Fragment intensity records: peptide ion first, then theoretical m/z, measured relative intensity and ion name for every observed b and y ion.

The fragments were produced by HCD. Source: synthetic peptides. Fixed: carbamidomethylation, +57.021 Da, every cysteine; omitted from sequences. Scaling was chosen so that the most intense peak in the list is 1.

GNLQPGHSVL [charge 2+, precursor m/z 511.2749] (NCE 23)
609.34 (1.00) <y6>
285.16 (0.32) <b3>
172.07 (0.21) <b2>
413.21 (0.14) <b4>
737.39 (0.13) <y7>
396.19 (0.11) <b8(2+)>
445.73 (0.09) <b9(2+)>
890.45 (0.09) <b9>
132.10 (0.09) <y1>
425.74 (0.08) <y8(2+)>
850.48 (0.05) <y8>
455.26 (0.02) <y4>
512.28 (0.02) <y5>
791.38 (0.02) <b8>
369.20 (0.01) <y7(2+)>
704.35 (0.01) <b7>
231.17 (0.01) <y2>
482.76 (0.01) <y9(2+)>
305.17 (0.01) <y6(2+)>
510.27 (0.01) <b5>
318.20 (0.01) <y3>

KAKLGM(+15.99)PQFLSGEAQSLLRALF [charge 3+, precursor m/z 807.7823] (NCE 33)
819.51 (1.00) <y7>
1018.60 (0.52) <y9>
947.57 (0.52) <y8>
1291.70 (0.50) <y12>
619.39 (0.47) <y5>
506.31 (0.41) <y4>
509.28 (0.37) <b9(2+)>
645.38 (0.37) <b6>
732.48 (0.34) <y6>
1204.67 (0.31) <y11>
166.09 (0.30) <y1>
435.75 (0.29) <b8(2+)>
565.82 (0.25) <b10(2+)>
702.37 (0.21) <b13(2+)>
609.34 (0.17) <b11(2+)>
1147.65 (0.15) <y10>
737.89 (0.15) <b14(2+)>
200.14 (0.14) <b2>
870.49 (0.12) <b8>
279.17 (0.12) <y2>
1017.55 (0.11) <b9>
328.23 (0.10) <b3>
637.85 (0.10) <b12(2+)>
441.32 (0.10) <b4>
371.72 (0.09) <b7(2+)>
1130.64 (0.09) <b10>
801.92 (0.08) <b15(2+)>
1274.69 (0.07) <b12>
1072.09 (0.07) <b20(2+)>
1128.63 (0.06) <b21(2+)>
1404.78 (0.06) <y13>
845.44 (0.05) <b16(2+)>
888.99 (0.05) <y16(2+)>
498.34 (0.04) <b5>
1036.57 (0.03) <b19(2+)>
958.52 (0.02) <b18(2+)>
1217.67 (0.02) <b11>
901.98 (0.02) <b17(2+)>
350.21 (0.02) <y3>

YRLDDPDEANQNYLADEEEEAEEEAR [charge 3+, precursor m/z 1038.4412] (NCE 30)
663.31 (1.00) <b5>
1406.56 (0.86) <y12>
1335.52 (0.69) <y11>
797.84 (0.64) <b13(2+)>
704.32 (0.49) <y6>
962.41 (0.48) <y8>
1091.45 (0.46) <y9>
833.36 (0.42) <y7>
716.31 (0.41) <b12(2+)>
1075.47 (0.35) <b9>
1220.49 (0.34) <y10>
1519.64 (0.34) <y13>
1004.43 (0.33) <b8>
633.28 (0.31) <y5>
659.29 (0.29) <b11(2+)>
504.24 (0.27) <y4>
875.39 (0.25) <b7>
1189.51 (0.23) <b10>
246.16 (0.22) <y2>
1317.57 (0.21) <b11>
1076.46 (0.21) <b18(2+)>
548.28 (0.18) <b4>
375.20 (0.16) <y3>
1431.61 (0.13) <b12>
175.12 (0.12) <y1>
854.38 (0.10) <b14(2+)>
320.17 (0.08) <b2>
595.26 (0.08) <b10(2+)>
1594.68 (0.06) <b13>
889.90 (0.06) <b15(2+)>
502.72 (0.06) <b8(2+)>
538.24 (0.05) <b9(2+)>
760.36 (0.04) <b6>
1682.70 (0.04) <y14>
433.26 (0.03) <b3>
1796.75 (0.02) <y15>
1707.76 (0.02) <b14>
947.42 (0.02) <b16(2+)>
1778.80 (0.02) <b15>
438.20 (0.01) <b7(2+)>
332.16 (0.01) <b5(2+)>

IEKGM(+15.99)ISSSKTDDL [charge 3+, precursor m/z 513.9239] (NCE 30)
713.84 (1.00) <y13(2+)>
765.36 (0.76) <y7>
704.83 (0.65) <b13(2+)>
852.39 (0.47) <y8>
575.29 (0.45) <b5>
678.33 (0.32) <y6>
649.32 (0.30) <y12(2+)>
132.10 (0.24) <y1>
243.13 (0.21) <b2>
388.20 (0.21) <b7(2+)>
591.30 (0.17) <y5>
288.15 (0.12) <b5(2+)>
688.37 (0.12) <b6>
463.20 (0.11) <y4>
247.13 (0.10) <y2>
647.32 (0.07) <b12(2+)>
344.69 (0.07) <b6(2+)>
965.48 (0.07) <y9>
539.28 (0.04) <b10(2+)>
1169.54 (0.04) <y11>

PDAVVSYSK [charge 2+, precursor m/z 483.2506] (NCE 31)
868.44 (1.00) <y8>
213.09 (0.83) <b2>
753.41 (0.76) <y7>
583.31 (0.75) <y5>
284.12 (0.73) <b3>
484.24 (0.52) <y4>
682.38 (0.36) <y6>
234.14 (0.32) <y2>
147.11 (0.30) <y1>
383.19 (0.28) <b4>
397.21 (0.21) <y3>
569.29 (0.09) <b6>
482.26 (0.07) <b5>

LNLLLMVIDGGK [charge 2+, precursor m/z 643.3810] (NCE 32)
228.13 (1.00) <b2>
832.46 (0.76) <y8>
341.22 (0.72) <b3>
376.18 (0.57) <y4>
719.38 (0.47) <y7>
945.54 (0.34) <y9>
489.27 (0.29) <y5>
588.34 (0.24) <y6>
1058.63 (0.21) <y10>
261.16 (0.19) <y3>
454.30 (0.18) <b4>

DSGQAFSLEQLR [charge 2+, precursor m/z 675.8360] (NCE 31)
892.49 (1.00) <y7>
745.42 (0.98) <y6>
963.53 (0.91) <y8>
459.18 (0.28) <b5>
658.39 (0.27) <y5>
545.30 (0.26) <y4>
203.07 (0.25) <b2>
388.15 (0.22) <b4>
175.12 (0.22) <y1>
416.26 (0.15) <y3>
288.20 (0.11) <y2>
1148.61 (0.07) <y10>
1091.58 (0.05) <y9>
606.25 (0.05) <b6>
260.09 (0.03) <b3>